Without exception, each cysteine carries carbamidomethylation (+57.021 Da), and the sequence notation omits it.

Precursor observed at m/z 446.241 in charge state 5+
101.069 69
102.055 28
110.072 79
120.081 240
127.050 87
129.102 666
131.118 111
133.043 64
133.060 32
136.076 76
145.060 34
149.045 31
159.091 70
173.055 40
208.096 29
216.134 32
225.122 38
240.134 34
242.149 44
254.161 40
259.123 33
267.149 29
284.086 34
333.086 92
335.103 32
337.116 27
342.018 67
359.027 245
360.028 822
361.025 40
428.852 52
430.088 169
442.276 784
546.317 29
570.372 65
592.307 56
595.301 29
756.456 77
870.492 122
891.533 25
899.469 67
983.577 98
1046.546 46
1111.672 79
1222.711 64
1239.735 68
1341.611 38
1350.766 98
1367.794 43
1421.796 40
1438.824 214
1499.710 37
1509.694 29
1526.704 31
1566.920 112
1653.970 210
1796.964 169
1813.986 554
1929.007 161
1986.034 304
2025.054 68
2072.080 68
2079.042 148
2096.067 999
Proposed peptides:
1. LQGDCSKAQQKLNWKPRVA: 99%
Calculated mass: 2226.1692 Da | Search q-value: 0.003 | Source protein: GDP-mannose 4,6 dehydratase (Gmds, Q8K0C9) | Measured neutral mass: 2226.169 Da | Residues whose order the peaks leave open: L1-Q2, P16-A19
Marked peaks:
* 442.28 = y4
* 570.37 = y5
* 756.46 = y6
* 870.49 = y7
* 983.58 = y8
* 1111.67 = y9
* 1239.74 = y10
* 1367.79 = y11
* 1438.82 = y12
* 1566.92 = y13
* 1653.97 = y14
* 1813.99 = y15
* 1929.01 = y16
* 1986.03 = y17
* 242.15 = b2
* 1222.71 = y10-NH3
* 1350.77 = y11-NH3
* 1421.80 = y12-NH3
* 1796.96 = y15-NH3
* 2096.07 = y18-H2O
* 225.12 = b2-NH3
* 145.06 = int GD-CO
* 173.06 = int GD
* 216.13 = int SK
* 254.16 = int PR
* 333.09 = int GDC
* 133.04 = imm C(cam)
* 159.09 = imm W

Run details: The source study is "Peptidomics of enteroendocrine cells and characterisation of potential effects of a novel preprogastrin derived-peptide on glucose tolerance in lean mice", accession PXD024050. The sample was taken from Mus musculus. Proteolytic digestion was not part of the sample preparation. The mass spectrometer used for acquisition was Q Exactive.